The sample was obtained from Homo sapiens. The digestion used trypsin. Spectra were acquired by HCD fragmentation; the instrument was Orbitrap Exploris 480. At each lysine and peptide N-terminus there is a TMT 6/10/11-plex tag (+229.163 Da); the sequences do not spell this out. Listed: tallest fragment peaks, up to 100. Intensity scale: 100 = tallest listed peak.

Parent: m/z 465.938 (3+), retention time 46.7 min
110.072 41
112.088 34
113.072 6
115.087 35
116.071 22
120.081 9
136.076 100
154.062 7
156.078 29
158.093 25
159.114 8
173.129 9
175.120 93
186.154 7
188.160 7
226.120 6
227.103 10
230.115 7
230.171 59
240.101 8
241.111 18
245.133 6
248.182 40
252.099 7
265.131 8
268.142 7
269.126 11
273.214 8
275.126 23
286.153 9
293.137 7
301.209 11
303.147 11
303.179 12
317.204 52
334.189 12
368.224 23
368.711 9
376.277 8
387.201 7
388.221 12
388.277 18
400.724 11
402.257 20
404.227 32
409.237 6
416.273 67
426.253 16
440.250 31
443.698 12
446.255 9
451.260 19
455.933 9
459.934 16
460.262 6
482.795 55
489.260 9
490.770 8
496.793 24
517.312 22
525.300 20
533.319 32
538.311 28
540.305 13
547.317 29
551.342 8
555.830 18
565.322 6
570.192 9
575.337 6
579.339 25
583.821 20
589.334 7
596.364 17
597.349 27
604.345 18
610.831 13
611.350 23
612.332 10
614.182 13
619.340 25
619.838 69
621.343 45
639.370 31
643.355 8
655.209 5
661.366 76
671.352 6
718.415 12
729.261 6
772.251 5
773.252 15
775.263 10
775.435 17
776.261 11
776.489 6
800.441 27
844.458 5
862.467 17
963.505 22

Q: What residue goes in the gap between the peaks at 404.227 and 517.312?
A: Gap: 113.085 | Match: leucine or isoleucine (L/I) | Residue mass: 113.084

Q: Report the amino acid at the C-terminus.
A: Arginine (R)

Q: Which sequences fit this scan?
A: SVYRGSLTQR
Confidence: almost certain

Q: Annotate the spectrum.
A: 175.120 y1, 303.179 y2, 404.227 y3, 517.312 y4, 604.345 y5, 661.366 y6, 409.237 y7^2, 490.770 y8^2, 540.305 y9^2, 317.204 b1, 416.273 b2, 579.339 b3, 368.224 b4^2, 440.250 b6^2, 496.793 b7^2, 547.317 b8^2, 611.350 b9^2, 158.093 y1-17, 286.153 y2-17, 387.201 y3-17, 643.355 y6-18, 800.441 y7-17, 400.724 y7-17^2, 963.505 y8-17, 718.415 b4-17, 775.435 b5-17, 388.221 b5-17^2, 862.467 b6-17, 538.311 b8-18^2, 388.277 a2, 551.342 a3, 459.934 precursor-18^3, 460.262 precursor-17^3, 230.115 int(TQ), 112.088 imm R-17, 136.076 imm Y, 230.171 cleaved tag